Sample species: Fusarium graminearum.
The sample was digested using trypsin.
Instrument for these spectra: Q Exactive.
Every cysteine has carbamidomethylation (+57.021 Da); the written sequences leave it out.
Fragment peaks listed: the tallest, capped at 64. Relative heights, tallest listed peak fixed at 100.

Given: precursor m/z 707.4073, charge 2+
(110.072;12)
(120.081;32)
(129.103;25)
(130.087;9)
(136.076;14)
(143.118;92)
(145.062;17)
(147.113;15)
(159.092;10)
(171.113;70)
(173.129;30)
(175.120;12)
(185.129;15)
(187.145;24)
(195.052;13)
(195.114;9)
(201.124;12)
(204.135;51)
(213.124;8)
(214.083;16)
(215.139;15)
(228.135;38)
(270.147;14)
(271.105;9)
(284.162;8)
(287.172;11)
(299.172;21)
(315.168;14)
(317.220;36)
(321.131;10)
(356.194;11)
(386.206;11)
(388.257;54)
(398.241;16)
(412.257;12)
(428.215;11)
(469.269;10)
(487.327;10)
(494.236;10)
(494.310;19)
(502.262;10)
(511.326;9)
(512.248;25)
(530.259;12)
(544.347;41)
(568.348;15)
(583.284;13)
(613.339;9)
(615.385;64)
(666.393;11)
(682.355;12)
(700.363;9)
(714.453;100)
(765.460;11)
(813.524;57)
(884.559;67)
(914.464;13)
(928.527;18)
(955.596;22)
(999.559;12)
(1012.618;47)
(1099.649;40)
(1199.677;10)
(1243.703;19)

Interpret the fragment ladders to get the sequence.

Precursor m/z = 707.4073, charge = 2+, neutral mass = 1412.800 Da.

y ladder as read from the C-terminus, with water plus a proton (19.018) as the base:
y1 147.113: +128.095 = K
y2 204.135: +57.022 = G
y3 317.220: +113.085 = L/I
y4 388.257: +71.037 = A
y5 487.327: +99.070 = V
y6 544.347: +57.020 = G
y7 615.385: +71.038 = A
y8 714.453: +99.068 = V
y9 813.524: +99.071 = V
y10 884.559: +71.035 = A
y11 955.596: +71.037 = A
y12 1012.618: +57.022 = G
y13 1099.649: +87.031 = S
y15 1243.703: +144.054 = possibly G + S
Taking the last y ion from MH+ leaves 170.10 = possibly A + V, or G + L/I

b series, read from the N-terminus, beginning at a proton (1.007):
b2 171.113: +170.106 = possibly A + V, or G + L/I
b3 228.135: +57.022 = G
b4 315.168: +87.033 = S
b ion 530.259: +215.091 = possibly N + T, or Q + S
b ion 700.363: +170.104 = possibly A + V, or G + L/I

Partial sequence: [170.106 Da]GSSGAAVVAGVALGK. I and L are not distinguished.

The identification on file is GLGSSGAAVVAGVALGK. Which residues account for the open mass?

- GL: calculated 170.106, observed 170.106
Its calculated mass is 1412.799 Da, and the precursor gives 1412.800.

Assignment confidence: firm, 99%
Annotation: 147.113: y1, 204.135: y2, 317.220: y3, 388.257: y4, 487.327: y5, 544.347: y6, 615.385: y7, 714.453: y8, 813.524: y9, 884.559: y10, 955.596: y11, 1012.618: y12, 1099.649: y13, 1243.703: y15, 171.113: b2, 228.135: b3, 315.168: b4, 530.259: b7, 700.363: b9, 129.103: y1-H2O, 130.087: y1-NH3, 512.248: b7-H2O, 583.284: b8-H2O, 682.355: b9-H2O, 143.118: a2, 287.172: a4, 502.262: a7, 145.062: int. GS, 185.129: int. AL, 299.172: int. GAAV